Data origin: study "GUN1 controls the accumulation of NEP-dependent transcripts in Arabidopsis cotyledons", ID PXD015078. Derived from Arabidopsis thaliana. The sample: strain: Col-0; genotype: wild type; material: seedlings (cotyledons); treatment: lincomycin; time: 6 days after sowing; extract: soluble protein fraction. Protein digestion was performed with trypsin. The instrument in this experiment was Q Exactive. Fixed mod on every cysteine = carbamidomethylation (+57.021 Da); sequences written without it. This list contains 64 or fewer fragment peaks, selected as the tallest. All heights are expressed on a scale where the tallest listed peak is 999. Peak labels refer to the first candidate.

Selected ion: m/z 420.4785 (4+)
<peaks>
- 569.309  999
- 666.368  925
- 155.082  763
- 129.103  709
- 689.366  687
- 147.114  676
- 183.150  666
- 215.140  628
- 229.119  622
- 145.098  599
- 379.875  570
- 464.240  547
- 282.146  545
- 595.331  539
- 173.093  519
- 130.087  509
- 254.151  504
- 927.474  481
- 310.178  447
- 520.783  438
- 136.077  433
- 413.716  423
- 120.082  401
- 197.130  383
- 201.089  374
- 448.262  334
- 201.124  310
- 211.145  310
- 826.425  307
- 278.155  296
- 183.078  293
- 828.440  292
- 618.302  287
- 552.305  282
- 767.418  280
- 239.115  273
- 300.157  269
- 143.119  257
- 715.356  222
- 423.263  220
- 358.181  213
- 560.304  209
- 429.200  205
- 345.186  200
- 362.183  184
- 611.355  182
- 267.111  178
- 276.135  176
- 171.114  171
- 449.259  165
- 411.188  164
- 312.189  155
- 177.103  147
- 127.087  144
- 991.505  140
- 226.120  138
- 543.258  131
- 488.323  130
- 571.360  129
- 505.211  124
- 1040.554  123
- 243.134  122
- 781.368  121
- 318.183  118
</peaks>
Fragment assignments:
mz,ion
147.114,y1 +K
310.178,y2 +Y
423.263,y3 +L
552.305,y4 +E
689.366,y5 +H
345.186,y5^2
826.425,y6 +H
413.716,y6^2
927.474,y7 +T
464.240,y7^2
1040.554,y8 +L
520.783,y8^2
569.309,y9^2 +P
379.875,y9^3
201.089,b2 +EA
300.157,b3 +V
429.200,b4 +E
129.103,y1-H2O
130.087,y1-NH3
560.304,y9-H2O^2
183.078,b2-H2O
282.146,b3-H2O
411.188,b4-H2O
173.093,a2
143.119,int(AV-CO)
171.114,int(AV)
183.150,int(LP-CO)
197.130,int(LT-H2O)
201.124,int(VE-CO)
211.145,int(LP)
215.140,int(LT)
229.119,int(VE)
239.115,int(TH)
243.134,int(EL)
267.111,int(HE)
543.258,int(HELY)
715.356,int(PLTHHE)
136.077,imm Y
Proposed sequence: EAVELPLTHHELYK, near certain
Chemical formula: C77H119N19O23
Calculated monoisotopic mass: 1677.8726 Da
Intensity explained: 67%
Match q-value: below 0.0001
Measured neutral mass: 1677.885 Da